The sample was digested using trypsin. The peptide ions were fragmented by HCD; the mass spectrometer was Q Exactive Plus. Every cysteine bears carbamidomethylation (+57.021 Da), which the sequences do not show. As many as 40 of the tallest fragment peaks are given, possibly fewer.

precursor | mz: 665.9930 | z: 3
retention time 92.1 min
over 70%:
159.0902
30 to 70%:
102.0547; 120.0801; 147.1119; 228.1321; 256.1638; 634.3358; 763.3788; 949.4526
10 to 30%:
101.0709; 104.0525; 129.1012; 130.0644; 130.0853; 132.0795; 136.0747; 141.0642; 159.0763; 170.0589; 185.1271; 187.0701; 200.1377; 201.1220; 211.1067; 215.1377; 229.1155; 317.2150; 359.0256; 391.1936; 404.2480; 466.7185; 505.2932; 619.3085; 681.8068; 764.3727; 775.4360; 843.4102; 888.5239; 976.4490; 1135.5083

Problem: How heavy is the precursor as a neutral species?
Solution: First m/z − 1.00728, then × 3: 1994.957 Da.

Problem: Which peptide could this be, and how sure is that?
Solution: LNYLDLEDAWEETSAVK
Reliability: 99%

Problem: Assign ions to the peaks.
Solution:
- 147.1119: y1+
- 317.2150: y3+
- 404.2480: y4+
- 505.2932: y5+
- 634.3358: y6+
- 763.3788: y7+
- 949.4526: y8+
- 1135.5083: y10+
- 228.1321: b2+
- 391.1936: b3+
- 619.3085: b5+
- 976.4490: b8+
- 129.1012: y1-H2O+
- 130.0853: y1-NH3+
- 466.7185: y8-NH3++
- 211.1067: b2-NH3+
- 843.4102: b7-H2O+
- 200.1377: a2+
- 141.0642: internal SA-H2O
- 159.0763: internal SA
- 187.0701: internal DA
- 201.1220: internal LD-CO
- 229.1155: internal LD
- 102.0547: imm E
- 136.0747: imm Y
- 159.0902: imm W

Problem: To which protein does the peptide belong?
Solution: Plant heme peroxidase family profile domain-containing protein (AXG93_4031s1180, A0A176WD76), residues 171 to 187 (other genes whose proteins hold it: 1).

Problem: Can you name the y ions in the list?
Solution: y1, y3, y4, y5, y6, y7, y8 and y10.